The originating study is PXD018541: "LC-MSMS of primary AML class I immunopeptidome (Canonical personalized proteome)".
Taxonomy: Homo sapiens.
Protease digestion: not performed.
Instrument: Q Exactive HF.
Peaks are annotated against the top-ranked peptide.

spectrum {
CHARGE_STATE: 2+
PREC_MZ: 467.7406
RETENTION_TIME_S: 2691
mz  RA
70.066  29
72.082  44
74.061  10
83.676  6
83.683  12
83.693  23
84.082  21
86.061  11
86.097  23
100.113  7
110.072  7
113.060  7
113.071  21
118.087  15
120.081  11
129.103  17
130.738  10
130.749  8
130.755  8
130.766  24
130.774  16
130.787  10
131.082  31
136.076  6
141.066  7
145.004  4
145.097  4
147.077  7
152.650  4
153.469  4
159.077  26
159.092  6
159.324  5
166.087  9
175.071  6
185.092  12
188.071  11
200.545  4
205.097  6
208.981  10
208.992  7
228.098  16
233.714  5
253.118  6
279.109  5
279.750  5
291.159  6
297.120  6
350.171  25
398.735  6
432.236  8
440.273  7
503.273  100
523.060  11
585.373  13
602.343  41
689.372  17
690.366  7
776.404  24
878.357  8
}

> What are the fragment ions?
205.097 -> y1 +W; 432.236 -> y3 +RA; 503.273 -> y4 +A; 602.343 -> y5 +V; 689.372 -> y6 +S; 776.404 -> y7 +S; 159.077 -> b2 +GT; 141.066 -> b2-H2O; 228.098 -> b3-H2O; 131.082 -> a2; 72.082 -> Imm-V; 74.061 -> Imm-T; 159.092 -> Imm-W

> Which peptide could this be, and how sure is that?
1. GTSSVARAW (99%)